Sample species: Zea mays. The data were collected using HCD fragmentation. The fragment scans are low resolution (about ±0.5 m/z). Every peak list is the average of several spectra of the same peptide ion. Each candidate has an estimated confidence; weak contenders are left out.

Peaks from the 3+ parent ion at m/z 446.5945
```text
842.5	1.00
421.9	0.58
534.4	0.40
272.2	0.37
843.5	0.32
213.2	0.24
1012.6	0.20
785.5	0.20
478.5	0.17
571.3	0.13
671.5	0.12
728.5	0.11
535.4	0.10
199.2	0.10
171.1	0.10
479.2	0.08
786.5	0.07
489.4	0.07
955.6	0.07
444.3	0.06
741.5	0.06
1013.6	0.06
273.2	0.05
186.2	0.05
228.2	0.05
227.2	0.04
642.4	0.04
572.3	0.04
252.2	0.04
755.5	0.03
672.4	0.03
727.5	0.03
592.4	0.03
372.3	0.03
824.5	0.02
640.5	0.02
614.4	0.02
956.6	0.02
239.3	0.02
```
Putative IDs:
  VLLGIGGGHYVPR, 99%
Modifications: none
Formula: C62H100N18O15
Matched intensity: 79%
Fragment ions:
y3^2 186.2
b2 213.2
y2 272.2
y8^2 421.9
y9^2 or b5-18 478.5
y4 534.4
y4 isotope 535.4
b7-18 592.4
y5 671.5
y5 isotope 672.4
y6 728.5
y7 785.5
y8 842.5
y8 isotope 843.5
y9 955.6
y9 isotope 956.6
y10 1012.6
y10 isotope 1013.6